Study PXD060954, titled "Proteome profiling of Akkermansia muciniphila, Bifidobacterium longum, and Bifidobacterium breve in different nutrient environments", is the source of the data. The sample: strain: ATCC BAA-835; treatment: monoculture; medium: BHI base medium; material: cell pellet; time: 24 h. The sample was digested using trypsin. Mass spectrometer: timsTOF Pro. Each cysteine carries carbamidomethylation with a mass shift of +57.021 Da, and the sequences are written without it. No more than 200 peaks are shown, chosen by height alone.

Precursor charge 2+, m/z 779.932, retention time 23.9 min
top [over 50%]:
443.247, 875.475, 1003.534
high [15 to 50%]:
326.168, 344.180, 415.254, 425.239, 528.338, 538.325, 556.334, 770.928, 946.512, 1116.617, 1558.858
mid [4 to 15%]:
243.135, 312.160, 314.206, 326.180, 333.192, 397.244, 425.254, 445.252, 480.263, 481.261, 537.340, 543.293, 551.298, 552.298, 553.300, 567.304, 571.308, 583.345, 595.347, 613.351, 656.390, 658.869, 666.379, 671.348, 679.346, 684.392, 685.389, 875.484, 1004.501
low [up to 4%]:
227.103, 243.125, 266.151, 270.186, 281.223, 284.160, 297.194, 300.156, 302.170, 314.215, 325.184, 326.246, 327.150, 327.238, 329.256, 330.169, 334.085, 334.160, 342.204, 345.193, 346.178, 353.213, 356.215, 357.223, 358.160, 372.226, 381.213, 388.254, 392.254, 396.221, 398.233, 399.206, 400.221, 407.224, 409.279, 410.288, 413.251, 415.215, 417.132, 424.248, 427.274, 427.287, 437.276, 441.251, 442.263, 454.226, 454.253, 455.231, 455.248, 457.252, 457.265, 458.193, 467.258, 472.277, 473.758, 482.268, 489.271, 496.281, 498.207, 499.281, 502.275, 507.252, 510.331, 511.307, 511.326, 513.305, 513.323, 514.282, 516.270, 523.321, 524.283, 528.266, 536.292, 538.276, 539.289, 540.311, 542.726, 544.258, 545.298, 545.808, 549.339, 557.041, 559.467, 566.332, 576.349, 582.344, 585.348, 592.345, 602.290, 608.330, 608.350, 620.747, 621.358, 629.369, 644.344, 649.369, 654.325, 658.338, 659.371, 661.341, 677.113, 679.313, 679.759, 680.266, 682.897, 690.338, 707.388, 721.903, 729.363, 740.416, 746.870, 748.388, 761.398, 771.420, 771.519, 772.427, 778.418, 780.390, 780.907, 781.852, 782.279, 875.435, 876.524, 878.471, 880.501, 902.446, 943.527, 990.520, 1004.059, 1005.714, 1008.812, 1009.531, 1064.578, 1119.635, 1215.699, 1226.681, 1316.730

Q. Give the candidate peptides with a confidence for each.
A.
* LETVLGAPVQAFWK	99%

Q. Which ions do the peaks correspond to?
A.
- 1003.534: y9
- 875.475: y7
- 443.247: b4
- 1558.858: precursor
- 425.239: b4-H2O
- 1116.617: y10
- 770.928: precursor-H2O²⁺
- 946.512: y8
- 344.180: b3
- 556.334: b5
- 415.254: a4
- 538.325: b5-H2O
- 528.338: a5
- 326.168: b3-H2O
- 666.379: b7-H2O
- 684.392: b7
- 595.347: b6-H2O
- 613.351: b6
- 658.869: y12²⁺
- 243.135: b2
- 333.192: y2
- 679.346: y5
- 480.263: y3
- 551.298: y4
- 314.206: int. TVL
- 543.293: int. PVQAF
- 502.275: y9²⁺
- 880.501: b9
- 771.420: precursor-NH3²⁺
- 325.184: int. PVQ
- 1215.699: y11
- 659.371: y12²⁺ 13C
- 1226.681: b12
- 608.350: y11²⁺
- 396.221: int. APVQ
- 473.758: y8²⁺
- 1316.730: y12
- 761.398: y6-NH3

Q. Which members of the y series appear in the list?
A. y2, y3, y4, y5, y7, y8, y9, y10, y11 and y12.